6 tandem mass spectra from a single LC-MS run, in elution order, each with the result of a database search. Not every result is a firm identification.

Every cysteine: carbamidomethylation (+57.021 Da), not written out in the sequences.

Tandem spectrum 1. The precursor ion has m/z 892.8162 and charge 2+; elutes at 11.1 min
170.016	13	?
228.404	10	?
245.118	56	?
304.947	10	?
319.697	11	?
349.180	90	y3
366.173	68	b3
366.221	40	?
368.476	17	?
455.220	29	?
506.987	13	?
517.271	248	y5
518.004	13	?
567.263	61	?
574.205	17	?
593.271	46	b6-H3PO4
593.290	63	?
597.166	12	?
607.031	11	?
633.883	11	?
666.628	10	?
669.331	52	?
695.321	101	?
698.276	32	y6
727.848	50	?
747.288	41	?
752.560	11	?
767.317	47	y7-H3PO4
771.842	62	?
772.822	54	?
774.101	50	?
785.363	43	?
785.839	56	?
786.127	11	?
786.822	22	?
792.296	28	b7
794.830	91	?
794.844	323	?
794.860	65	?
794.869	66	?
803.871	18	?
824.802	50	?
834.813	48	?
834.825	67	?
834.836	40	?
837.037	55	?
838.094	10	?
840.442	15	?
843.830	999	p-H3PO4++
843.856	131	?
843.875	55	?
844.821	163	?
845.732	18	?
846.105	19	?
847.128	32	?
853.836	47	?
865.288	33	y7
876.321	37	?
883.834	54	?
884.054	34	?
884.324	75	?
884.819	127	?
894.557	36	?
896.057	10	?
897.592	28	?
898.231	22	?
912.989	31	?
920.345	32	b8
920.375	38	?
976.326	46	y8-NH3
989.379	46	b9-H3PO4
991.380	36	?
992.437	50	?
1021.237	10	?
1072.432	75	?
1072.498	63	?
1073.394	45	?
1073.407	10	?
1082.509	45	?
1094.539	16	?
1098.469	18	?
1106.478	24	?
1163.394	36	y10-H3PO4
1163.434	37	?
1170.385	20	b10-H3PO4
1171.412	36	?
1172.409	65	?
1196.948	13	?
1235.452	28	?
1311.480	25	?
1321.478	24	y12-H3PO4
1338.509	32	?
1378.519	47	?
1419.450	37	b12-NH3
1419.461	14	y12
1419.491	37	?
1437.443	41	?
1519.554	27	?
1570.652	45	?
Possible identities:
#1 HEVSAS[+79.9663]TQS[+79.9663]T[+79.9663]PASSR - 0.55
#2 HEVS[+79.9663]ASTQS[+79.9663]T[+79.9663]PASSR - 0.35
#3 HEVSAST[+79.9663]QS[+79.9663]T[+79.9663]PASSR - 0.05
The site of the modification is ambiguous.
Protein: Spectrin beta chain, non-erythrocytic 1 (SPTBN1, Q01082)
Protein positions: 2311-2325

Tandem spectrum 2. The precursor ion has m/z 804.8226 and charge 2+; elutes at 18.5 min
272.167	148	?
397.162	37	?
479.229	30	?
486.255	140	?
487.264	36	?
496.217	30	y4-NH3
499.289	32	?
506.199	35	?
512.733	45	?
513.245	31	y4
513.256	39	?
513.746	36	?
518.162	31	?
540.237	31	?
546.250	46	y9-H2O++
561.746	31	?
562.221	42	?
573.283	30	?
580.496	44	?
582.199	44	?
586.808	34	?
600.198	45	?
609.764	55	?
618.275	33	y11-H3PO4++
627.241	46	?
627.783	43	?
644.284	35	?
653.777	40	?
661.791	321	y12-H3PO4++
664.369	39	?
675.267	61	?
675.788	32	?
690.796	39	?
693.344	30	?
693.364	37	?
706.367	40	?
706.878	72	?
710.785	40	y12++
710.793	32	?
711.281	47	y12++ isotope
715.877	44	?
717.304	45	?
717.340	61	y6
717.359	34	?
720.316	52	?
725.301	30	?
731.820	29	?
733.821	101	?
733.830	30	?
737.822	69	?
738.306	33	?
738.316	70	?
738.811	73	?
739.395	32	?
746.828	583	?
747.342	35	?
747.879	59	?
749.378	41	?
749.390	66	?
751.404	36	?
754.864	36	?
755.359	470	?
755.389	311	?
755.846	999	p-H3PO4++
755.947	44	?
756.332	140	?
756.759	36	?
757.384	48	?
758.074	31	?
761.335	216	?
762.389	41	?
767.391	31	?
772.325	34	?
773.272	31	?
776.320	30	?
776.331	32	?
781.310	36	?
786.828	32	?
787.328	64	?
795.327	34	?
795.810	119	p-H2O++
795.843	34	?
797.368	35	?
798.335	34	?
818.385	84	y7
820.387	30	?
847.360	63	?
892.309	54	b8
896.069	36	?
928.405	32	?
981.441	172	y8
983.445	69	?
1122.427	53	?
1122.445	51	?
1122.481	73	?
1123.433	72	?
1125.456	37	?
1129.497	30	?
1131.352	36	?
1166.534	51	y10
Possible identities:
#1 STSS[+79.9663]GQYTGFNDHK - 0.45
#2 STS[+79.9663]SGQYTGFNDHK - 0.05
The site of the modification is ambiguous.

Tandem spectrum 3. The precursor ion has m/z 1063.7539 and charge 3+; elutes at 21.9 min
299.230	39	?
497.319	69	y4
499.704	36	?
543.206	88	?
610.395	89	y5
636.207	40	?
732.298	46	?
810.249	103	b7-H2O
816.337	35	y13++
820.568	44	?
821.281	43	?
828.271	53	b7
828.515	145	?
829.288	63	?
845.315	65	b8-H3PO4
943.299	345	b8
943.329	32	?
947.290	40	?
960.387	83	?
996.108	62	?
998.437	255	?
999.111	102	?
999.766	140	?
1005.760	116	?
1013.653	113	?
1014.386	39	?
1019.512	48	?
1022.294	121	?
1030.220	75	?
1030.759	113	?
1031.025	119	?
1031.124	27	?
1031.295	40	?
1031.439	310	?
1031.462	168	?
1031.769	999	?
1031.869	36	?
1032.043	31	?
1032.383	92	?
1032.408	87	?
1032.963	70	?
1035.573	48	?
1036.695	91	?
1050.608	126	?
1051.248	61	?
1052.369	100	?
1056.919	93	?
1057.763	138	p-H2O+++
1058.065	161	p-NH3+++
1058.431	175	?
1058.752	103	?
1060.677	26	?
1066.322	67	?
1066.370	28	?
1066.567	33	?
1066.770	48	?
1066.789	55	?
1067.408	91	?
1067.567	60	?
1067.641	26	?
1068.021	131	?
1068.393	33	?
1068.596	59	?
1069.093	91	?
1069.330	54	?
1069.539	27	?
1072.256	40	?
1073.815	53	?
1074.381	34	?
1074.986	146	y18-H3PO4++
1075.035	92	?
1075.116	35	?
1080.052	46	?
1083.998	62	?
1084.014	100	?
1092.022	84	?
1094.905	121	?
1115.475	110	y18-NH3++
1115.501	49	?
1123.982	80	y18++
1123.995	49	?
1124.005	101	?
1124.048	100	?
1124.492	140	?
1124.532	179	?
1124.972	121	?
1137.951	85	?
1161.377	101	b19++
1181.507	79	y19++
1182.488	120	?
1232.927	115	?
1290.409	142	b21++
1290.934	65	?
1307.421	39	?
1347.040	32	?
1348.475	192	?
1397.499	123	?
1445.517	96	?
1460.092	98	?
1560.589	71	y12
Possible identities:
#1 IS[+79.9663]DSESEDPPRHQAS[+79.9663]DS[+79.9663]ENEELPKPR - 0.35
#2 ISDS[+79.9663]ESEDPPRHQAS[+79.9663]DS[+79.9663]ENEELPKPR - 0.25
#3 ISDSES[+79.9663]EDPPRHQAS[+79.9663]DS[+79.9663]ENEELPKPR - 0.10
The site of the modification is ambiguous.

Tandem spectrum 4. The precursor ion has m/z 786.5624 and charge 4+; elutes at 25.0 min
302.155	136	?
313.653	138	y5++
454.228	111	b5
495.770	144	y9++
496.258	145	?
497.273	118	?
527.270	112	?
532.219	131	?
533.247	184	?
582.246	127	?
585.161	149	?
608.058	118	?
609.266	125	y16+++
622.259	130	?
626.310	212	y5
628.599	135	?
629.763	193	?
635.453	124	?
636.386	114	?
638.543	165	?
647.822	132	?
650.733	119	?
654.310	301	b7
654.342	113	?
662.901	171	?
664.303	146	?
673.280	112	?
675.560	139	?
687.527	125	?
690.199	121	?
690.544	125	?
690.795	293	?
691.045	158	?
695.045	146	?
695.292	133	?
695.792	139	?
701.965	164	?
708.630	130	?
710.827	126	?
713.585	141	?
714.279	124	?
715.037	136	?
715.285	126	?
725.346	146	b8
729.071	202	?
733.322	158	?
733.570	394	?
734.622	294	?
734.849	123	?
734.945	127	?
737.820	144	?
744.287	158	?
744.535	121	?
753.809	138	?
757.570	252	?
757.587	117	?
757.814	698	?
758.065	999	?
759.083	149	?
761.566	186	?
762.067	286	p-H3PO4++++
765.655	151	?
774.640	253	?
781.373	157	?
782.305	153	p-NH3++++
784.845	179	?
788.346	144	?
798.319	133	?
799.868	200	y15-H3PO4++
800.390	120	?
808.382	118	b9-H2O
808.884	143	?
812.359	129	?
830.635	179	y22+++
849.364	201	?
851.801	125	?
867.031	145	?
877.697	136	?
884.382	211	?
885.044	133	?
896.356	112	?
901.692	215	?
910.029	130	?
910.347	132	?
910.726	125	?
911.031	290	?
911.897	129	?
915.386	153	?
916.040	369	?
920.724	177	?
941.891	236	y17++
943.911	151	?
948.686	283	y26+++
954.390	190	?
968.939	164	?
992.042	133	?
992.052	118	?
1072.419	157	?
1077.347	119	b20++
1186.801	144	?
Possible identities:
#1 VAEPGAEATS[+79.9663]S[+79.9663]TGEES[+79.9663]GSEHPPAVPMHNK - 0.15
#2 VAEPGAEATS[+79.9663]S[+79.9663]TGEESGS[+79.9663]EHPPAVPMHNK - 0.10
#3 VAEPGAEATS[+79.9663]ST[+79.9663]GEES[+79.9663]GSEHPPAVPMHNK - 0.05
#4 VAEPGAEATSS[+79.9663]T[+79.9663]GEES[+79.9663]GSEHPPAVPMHNK - 0.05
The site of the modification is ambiguous.

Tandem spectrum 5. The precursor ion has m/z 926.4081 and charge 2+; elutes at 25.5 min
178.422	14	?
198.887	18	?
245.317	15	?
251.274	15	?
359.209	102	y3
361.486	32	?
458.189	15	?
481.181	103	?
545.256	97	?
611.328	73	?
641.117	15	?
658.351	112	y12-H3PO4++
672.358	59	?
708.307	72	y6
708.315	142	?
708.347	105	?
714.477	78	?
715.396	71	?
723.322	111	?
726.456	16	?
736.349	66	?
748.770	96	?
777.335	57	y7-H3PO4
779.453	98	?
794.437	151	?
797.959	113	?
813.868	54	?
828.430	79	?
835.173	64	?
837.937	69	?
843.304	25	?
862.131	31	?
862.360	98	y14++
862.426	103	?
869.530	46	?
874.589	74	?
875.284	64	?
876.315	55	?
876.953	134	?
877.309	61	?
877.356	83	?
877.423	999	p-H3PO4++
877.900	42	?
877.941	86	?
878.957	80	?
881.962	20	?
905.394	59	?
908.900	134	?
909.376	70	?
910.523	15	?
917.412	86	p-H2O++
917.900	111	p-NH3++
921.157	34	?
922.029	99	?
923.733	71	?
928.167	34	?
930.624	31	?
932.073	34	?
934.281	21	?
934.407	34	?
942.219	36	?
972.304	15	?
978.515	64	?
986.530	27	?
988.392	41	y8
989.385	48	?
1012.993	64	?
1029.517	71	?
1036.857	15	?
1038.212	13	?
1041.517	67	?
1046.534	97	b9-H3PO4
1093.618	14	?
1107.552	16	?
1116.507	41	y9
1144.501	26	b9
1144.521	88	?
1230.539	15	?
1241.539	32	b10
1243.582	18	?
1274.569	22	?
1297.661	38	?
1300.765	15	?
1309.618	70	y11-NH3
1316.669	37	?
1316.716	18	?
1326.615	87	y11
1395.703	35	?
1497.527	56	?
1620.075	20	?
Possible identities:
#1 KT[+79.9663]ESPIKLS[+79.9663]PAT[+79.9663]PSR - 0.65
#2 KTES[+79.9663]PIKLS[+79.9663]PAT[+79.9663]PSR - 0.25
The site of the modification is ambiguous.
Protein: ATPase MORC2 (MORC2, Q9Y6X9)
Protein positions: 722-736

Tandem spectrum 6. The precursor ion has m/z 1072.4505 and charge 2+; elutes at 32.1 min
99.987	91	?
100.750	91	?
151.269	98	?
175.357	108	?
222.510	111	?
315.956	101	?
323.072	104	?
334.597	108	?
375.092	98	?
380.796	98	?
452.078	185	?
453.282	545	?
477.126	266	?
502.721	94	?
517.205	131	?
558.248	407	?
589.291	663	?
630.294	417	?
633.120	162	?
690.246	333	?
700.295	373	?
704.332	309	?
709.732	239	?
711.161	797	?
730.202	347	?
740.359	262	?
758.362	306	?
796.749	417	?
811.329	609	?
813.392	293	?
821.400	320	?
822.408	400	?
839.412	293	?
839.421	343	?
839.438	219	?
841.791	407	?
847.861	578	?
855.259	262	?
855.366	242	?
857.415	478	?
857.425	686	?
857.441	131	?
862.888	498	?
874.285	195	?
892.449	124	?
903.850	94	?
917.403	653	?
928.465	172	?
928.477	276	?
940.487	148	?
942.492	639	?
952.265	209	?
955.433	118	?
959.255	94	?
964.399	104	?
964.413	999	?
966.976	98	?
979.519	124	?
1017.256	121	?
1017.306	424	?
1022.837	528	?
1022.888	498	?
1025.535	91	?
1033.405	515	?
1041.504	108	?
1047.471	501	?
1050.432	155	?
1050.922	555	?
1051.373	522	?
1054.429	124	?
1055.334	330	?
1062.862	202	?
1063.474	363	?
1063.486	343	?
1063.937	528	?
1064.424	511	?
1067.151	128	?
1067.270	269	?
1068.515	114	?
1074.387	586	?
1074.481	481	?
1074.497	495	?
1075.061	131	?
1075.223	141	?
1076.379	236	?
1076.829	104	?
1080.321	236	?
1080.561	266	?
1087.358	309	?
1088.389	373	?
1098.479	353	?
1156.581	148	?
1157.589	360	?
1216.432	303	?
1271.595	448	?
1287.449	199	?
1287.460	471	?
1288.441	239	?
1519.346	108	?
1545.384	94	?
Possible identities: not identified

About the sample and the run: Species sampled: Homo sapiens. The sample: strain: HEK293T; material: cell lysate; extract: TiO2 phosphopeptide enrichment; genotype: GFP only (control). The protease used was trypsin.